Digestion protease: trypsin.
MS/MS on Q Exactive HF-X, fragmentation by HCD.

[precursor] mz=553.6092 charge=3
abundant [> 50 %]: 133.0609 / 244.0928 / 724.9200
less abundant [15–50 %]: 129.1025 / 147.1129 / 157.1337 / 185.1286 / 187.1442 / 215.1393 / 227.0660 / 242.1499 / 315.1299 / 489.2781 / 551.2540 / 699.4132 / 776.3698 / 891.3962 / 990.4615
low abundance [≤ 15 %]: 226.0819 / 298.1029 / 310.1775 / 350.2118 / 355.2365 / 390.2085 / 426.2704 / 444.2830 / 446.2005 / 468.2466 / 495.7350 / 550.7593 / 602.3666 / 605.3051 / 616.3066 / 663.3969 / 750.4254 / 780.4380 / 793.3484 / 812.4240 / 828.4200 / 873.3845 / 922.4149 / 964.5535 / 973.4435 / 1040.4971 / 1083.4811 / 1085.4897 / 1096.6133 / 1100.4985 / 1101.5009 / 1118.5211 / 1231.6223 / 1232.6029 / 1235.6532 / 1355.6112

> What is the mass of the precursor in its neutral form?
Result 1657.806 Da; calc: (m/z − 1.00728) × 3.

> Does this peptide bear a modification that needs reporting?
No, none.

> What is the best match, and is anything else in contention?
DQAILQVDGNHGTYK 0.99

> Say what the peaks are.
ion	m/z
y1	147.1129
y2	310.1775
y4	468.2466
y5	605.3051
y7	776.3698
y8	891.3962
y8++	446.2005
y9	990.4615
y9++	495.7350
y10	1118.5211
y11++	616.3066
b2	244.0928
b3	315.1299
y1-H2O	129.1025
y8-H2O	873.3845
y9-NH3	973.4435
y10-NH3	1101.5009
y10-H2O++	550.7593
y10-NH3++	551.2540
b2-H2O	226.0819
b2-NH3	227.0660
b3-NH3	298.1029
internal-AI-CO	157.1337
internal-AI	185.1286
internal-LQ	242.1499
internal-ILQ	355.2365
internal-QAIL	426.2704

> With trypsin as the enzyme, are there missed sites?
Missed cleavages: none.